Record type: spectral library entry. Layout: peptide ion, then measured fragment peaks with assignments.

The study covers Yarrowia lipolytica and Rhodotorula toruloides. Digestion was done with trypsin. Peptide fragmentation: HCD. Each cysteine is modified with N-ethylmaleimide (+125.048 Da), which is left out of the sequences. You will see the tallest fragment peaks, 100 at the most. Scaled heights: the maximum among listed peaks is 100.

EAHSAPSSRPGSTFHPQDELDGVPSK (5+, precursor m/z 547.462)
110.0703 | 16 [Imm-H]; 129.1012 | 9 [y1-18]; 130.0852 | 4 [y1-17];
147.1116 | 11 [y1]; 157.0962 | 5 [y3-18^2]; 166.1013 | 14 [y3^2];
185.0909 | 6 [int(PS)]; 203.1011 | 3; 216.1330 | 4 [y2-18];
225.6073 | 9; 226.1169 | 10 [int(PQ)]; 229.1166 | 3 [int(LD)];
234.1437 | 21 [y2]; 234.6123 | 3; 263.1381 | 6;
292.1399 | 3; 313.1860 | 7 [y3-18]; 320.1342 | 10 [b3-18];
331.1967 | 100 [y3]; 338.1453 | 8 [b3]; 341.1450 | 7 [int(PQD)];
379.1715 | 3; 389.1566 | 4; 407.1664 | 11 [b4-18];
425.1783 | 5 [b4]; 460.1944 | 9; 470.1879 | 9 [int(PQDE)];
478.2039 | 16 [b5-18]; 487.2870 | 16 [y5]; 496.2138 | 6 [b5];
513.2437 | 2; 513.7583 | 3; 527.7562 | 3;
560.2753 | 11; 560.5261 | 9; 581.0224 | 3;
581.2731 | 4; 583.2734 | 2 [int(PQDEL)]; 584.2915 | 2;
585.5270 | 5; 585.7759 | 5; 586.2788 | 5;
592.2813 | 4 [b17^3]; 592.7923 | 10 [y11^2]; 602.3138 | 21 [y6];
606.9455 | 4; 618.6144 | 4; 618.9492 | 5;
624.6191 | 25; 630.6222 | 10 [b18^3]; 652.2991 | 3;
658.3014 | 8; 661.6298 | 14; 664.3047 | 5;
667.6337 | 46; 673.6368 | 26 [b19^3]; 675.3212 | 3;
685.3377 | 4 [y19^3]; 690.3293 | 3; 695.9958 | 6;
697.8264 | 10 [b14-18^2]; 698.3142 | 5 [b14-17^2]; 699.3203 | 6;
701.9924 | 6; 705.3282 | 11; 706.8361 | 3 [b14^2];
711.3329 | 8 [b20^3]; 714.3466 | 17 [y20^3]; 715.3798 | 3;
737.6663 | 4; 743.6693 | 8; 746.6980 | 17 [y21^3];
748.3500 | 3; 749.6743 | 5 [b21^3]; 752.3585 | 6;
755.3258 | 6; 756.6747 | 12; 761.3693 | 2;
762.3483 | 8; 762.6766 | 24; 766.3558 | 12 [b15-18^2];
768.6810 | 11 [b22^3]; 775.3602 | 8 [b15^2]; 795.4354 | 4;
797.8599 | 2; 818.8887 | 4; 827.8847 | 2;
841.3832 | 4; 856.3868 | 2; 876.4031 | 3;
904.9135 | 10; 917.4486 | 3; 940.4403 | 4;
954.4477 | 5; 958.4868 | 3; 959.4630 | 3 [y9];
983.9454 | 4; 1054.5098 | 8; 1184.5845 | 2 [y11];
1212.5795 | 3
Posterior probability: 99%

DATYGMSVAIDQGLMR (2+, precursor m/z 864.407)
111.7382 | 2; 121.0608 | 3; 127.6770 | 2;
136.0751 | 10 [Imm-Y]; 141.9565 | 3; 144.6207 | 2;
152.1286 | 2; 154.4683 | 2; 159.0757 | 6 [a2];
175.1186 | 4 [y1]; 178.3177 | 11; 187.0711 | 6 [b2];
237.1227 | 7 [int(TY-28)]; 238.1174 | 2; 243.0948 | 2;
247.1085 | 2 [int(TY-18)]; 265.1191 | 2 [int(TY)]; 270.1083 | 20 [b3-18];
288.1192 | 17 [b3]; 306.1581 | 5 [y2]; 322.1395 | 4 [int(TYG)];
327.1258 | 3; 357.2419 | 2; 373.3526 | 2;
405.1783 | 5; 419.2438 | 3 [y3]; 433.1717 | 8 [b4-18];
434.5290 | 2; 471.1866 | 3; 476.1821 | 3;
476.2659 | 7 [y4]; 490.1951 | 8 [b5-18]; 508.2052 | 11 [b5];
550.2079 | 3; 563.2425 | 4; 577.2206 | 2;
587.2935 | 3 [y5-17]; 601.2602 | 2; 604.3248 | 27 [y5];
621.2400 | 8 [b6-18]; 639.2477 | 4 [b6]; 658.2782 | 3;
676.2933 | 11; 695.2717 | 2; 708.2700 | 8 [b7-18];
719.3508 | 41 [y6]; 720.8492 | 3 [y13^2]; 726.2733 | 3 [b7];
762.3655 | 4 [y14-18^2]; 789.3138 | 3; 807.3287 | 4 [b8-18];
832.4342 | 36 [y7]; 833.3876 | 3; 846.3978 | 3;
855.4255 | 3; 878.3773 | 7 [b9-18]; 896.3923 | 4;
903.4712 | 100 [y8]; 903.6743 | 4; 945.5270 | 3;
991.4495 | 3 [b10-18]; 1002.5382 | 36 [y9]; 1089.3386 | 2;
1089.5709 | 86 [y10]; 1220.6094 | 24 [y11]; 1259.6101 | 4 [y12-18];
1277.6310 | 79 [y12]; 1440.6874 | 15 [y13]
Posterior probability: 99%

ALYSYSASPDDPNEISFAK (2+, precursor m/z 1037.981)
112.5436 | 4; 117.3069 | 4; 127.9257 | 4;
128.3024 | 4; 136.0754 | 26 [Imm-Y]; 139.1818 | 4;
147.1125 | 5 [y1]; 157.1337 | 7 [a2]; 161.4508 | 5;
178.3136 | 16; 185.1283 | 10 [b2]; 223.1044 | 5;
251.1041 | 7 [int(YS)]; 303.1671 | 7; 322.1279 | 6;
348.1912 | 9 [b3]; 351.5034 | 6; 383.9059 | 6;
412.2221 | 6; 417.2148 | 18 [b4-18]; 435.2198 | 11 [b4];
452.2518 | 16 [y4]; 575.2834 | 9; 662.3130 | 8;
781.3406 | 7; 905.4738 | 50 [y8]; 1020.4885 | 11 [y9];
1043.6025 | 6; 1232.5846 | 100 [y11]; 1319.6129 | 48 [y12];
1390.6438 | 17 [y13]; 1477.6947 | 27 [y14]; 1640.7671 | 7 [y15]
Posterior probability: 99%

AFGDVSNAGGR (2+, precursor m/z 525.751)
110.0702 | 1; 120.0796 | 22 [Imm-F]; 136.0744 | 8;
175.1176 | 2 [y1]; 182.0799 | 3; 191.1165 | 57 [a2];
205.0954 | 2 [int(FG)]; 219.1114 | 21 [b2]; 232.1392 | 1 [y2];
239.1013 | 2; 272.1240 | 1 [int(GDV)]; 276.1327 | 5 [b3];
289.1605 | 6 [y3]; 320.1228 | 6 [int(FGD)]; 330.6737 | 1 [y7^2];
343.1606 | 2; 353.1553 | 2; 360.1972 | 5 [y4];
373.1490 | 1 [b4-18]; 391.1595 | 10 [b4]; 416.6931 | 1 [y9^2];
419.1914 | 1 [int(FGDV)]; 425.6822 | 1; 434.6864 | 1;
444.2215 | 1; 445.2065 | 2; 447.7231 | 2;
462.2334 | 5 [a5]; 472.2173 | 1 [b5-18]; 474.2406 | 8 [y5];
481.2260 | 1 [y10-18^2]; 490.2307 | 13 [b5]; 495.2232 | 5;
502.2208 | 2; 508.2285 | 1; 516.7413 | 3 [parent-18^2];
544.2410 | 1 [y6-17]; 561.2724 | 47 [y6]; 660.3408 | 23 [y7];
710.3009 | 1; 775.3672 | 14 [y8]; 814.3789 | 2 [y9-18];
815.3603 | 2 [y9-17]; 832.3878 | 100 [y9]; 834.3540 | 1;
868.3657 | 4; 886.3773 | 1; 979.4509 | 2 [y10]
Posterior probability: 99%